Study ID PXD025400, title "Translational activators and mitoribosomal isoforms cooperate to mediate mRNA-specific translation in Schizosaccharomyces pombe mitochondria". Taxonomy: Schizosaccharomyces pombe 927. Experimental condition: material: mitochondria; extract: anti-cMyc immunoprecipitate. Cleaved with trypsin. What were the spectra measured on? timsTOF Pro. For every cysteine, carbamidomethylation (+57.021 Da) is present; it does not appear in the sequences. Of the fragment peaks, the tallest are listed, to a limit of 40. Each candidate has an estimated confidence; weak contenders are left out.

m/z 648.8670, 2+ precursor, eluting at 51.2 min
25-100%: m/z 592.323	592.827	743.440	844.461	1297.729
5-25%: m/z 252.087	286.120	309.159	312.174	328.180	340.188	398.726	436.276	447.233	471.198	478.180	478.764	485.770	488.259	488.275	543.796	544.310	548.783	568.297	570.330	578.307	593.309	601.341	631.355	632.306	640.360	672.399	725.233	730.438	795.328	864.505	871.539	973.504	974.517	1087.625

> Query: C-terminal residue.
Residue: arginine (R).

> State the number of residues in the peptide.
The peptide has 11 residues.

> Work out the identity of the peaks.
m/z 488.259: y4+
m/z 601.341: y5+ +L
m/z 844.461: y7+ +DK
m/z 973.504: y8+ +E
m/z 543.796: y9++ +L
m/z 592.323: y10++ +P
m/z 568.297: b5+
m/z 340.188: b6-NH3++
m/z 592.827: y10++ isotope

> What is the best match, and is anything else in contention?
LPLEDKLNQAR 0.99

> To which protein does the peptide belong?
GTP-binding protein ypt5 (ypt5, P36586), residues 177 to 187.

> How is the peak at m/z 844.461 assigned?
Ion: y7+. m/z: 844.461. Corresponds to the last 7 residues (DKLNQAR), charge 1+.